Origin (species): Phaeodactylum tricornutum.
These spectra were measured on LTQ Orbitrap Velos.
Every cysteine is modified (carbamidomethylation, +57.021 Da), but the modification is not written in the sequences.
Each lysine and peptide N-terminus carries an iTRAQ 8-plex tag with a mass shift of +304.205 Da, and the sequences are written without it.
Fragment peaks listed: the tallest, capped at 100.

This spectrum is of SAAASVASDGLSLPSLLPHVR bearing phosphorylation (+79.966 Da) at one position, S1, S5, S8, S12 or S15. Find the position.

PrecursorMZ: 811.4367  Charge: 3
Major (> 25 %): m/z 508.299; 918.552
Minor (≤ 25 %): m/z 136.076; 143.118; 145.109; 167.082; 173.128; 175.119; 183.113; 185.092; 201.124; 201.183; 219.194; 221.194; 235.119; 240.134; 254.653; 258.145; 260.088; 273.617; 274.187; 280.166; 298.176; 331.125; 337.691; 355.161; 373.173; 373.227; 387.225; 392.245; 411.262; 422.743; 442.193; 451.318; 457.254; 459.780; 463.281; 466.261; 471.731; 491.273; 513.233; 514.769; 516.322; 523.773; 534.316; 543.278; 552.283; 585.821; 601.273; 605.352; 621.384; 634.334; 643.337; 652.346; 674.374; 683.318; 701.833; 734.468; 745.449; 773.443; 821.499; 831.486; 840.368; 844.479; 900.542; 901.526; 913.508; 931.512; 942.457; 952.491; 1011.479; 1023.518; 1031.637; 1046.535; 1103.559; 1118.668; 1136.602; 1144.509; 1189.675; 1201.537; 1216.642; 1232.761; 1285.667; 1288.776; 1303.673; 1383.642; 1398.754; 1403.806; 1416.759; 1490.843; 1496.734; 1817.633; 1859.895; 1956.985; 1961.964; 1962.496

It is S5, and not S8, that fits b7+ at 942.457 and y14+ at 1490.843. Evidence: b1+ at 392.245, b3+ at 534.316 and b4+ at 605.352. Fits S5. Does not fit S1. When tested against b7+ at 942.457, y10+ at 1118.668 and b10+ at 1201.537, the placement at S5 holds and the placement at S12 does not. SAAAS[Phospho]VASDGLSLPSLLPHVR, with S5 as the site.

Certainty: 0.99
Peak labels: int(PS-H2O) = 167.082, int(LS-CO) = 173.128, y1+ = 175.119, int(LS-H2O) = 183.113, int(PS) = 185.092, int(LS) = 201.124, int(PH) = 235.119, int(VAS-H2O) = 240.134, y4++ = 254.653, int(VAS) = 258.145, int(SDG) = 260.088, y2+ = 274.187, int(SLP-H2O) = 280.166, int(SLP) = 298.176, int(ASDG) = 331.125, int(VASD) = 373.173, b1+ = 392.245, int(LSLP) = 411.262, y8++ = 459.780, b2+ = 463.281, y4-NH3+ = 491.273, y4+ = 508.299, y9++ = 516.322, b3+ = 534.316, b4+ = 605.352, y5+ = 621.384, b5-H3PO4+ = 674.374, y6+ = 734.468, b6-H3PO4+ = 773.443, y7+ = 821.499, b7-H3PO4+ = 844.479, y8-H2O+ = 900.542, y8-NH3+ = 901.526, y8+ = 918.552, b8-H3PO4+ = 931.512, b7+ = 942.457, b8-H2O+ = 1011.479, y9+ = 1031.637, b9-H3PO4+ = 1046.535, b10-H3PO4+ = 1103.559, y10+ = 1118.668, b9+ = 1144.509, b10+ = 1201.537, b11-H3PO4+ = 1216.642, y12+ = 1288.776, b12-H3PO4+ = 1303.673, b12-H2O+ = 1383.642, y13+ = 1403.806, b13-H3PO4+ = 1416.759, y14+ = 1490.843, b13-H2O+ = 1496.734